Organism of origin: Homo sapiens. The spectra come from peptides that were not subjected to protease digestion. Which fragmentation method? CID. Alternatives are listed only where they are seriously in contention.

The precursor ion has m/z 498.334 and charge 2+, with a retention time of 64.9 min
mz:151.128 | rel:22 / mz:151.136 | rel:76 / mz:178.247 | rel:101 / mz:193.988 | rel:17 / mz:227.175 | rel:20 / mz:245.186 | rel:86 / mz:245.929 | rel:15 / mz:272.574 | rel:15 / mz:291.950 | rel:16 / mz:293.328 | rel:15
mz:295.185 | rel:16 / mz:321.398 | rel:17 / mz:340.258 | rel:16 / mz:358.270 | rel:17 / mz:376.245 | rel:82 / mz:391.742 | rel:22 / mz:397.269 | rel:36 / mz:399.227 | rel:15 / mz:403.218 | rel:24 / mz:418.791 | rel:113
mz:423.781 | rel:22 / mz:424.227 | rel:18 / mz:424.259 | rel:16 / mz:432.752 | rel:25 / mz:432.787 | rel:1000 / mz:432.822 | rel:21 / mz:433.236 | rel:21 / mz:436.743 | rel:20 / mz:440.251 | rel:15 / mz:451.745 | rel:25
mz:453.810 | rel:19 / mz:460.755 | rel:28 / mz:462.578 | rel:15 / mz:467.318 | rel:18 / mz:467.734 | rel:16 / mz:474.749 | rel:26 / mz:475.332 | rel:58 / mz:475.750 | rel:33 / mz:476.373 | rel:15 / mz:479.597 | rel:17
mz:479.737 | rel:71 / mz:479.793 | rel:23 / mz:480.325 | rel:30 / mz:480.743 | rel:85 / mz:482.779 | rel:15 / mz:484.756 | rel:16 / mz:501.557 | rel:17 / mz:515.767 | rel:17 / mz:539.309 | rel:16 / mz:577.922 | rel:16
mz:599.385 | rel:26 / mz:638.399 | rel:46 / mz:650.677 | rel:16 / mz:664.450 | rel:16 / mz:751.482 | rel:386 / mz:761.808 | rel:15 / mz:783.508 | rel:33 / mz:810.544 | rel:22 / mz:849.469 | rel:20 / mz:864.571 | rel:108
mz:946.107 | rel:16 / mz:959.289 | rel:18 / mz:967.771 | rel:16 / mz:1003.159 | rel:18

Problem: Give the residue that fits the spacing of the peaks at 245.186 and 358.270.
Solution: With a residue mass of 113.084, leucine or isoleucine (L/I) matches the gap of 113.084.

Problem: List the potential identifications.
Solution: LIPRASLLL
Probability: 0.85
Alternative assignments: APRTVLLLL - 0.10
Another sequence also explains some of the peaks.

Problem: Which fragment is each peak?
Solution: y2 245.186, y3 358.270, b2 227.175, b4 480.325, b6 638.399, b7 751.482, b7(2+) 376.245, b8 864.571, b8(2+) 432.787, y3-H2O 340.258, b8-H2O(2+) 423.781

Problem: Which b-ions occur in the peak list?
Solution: b2, b4, b6, b7 and b8.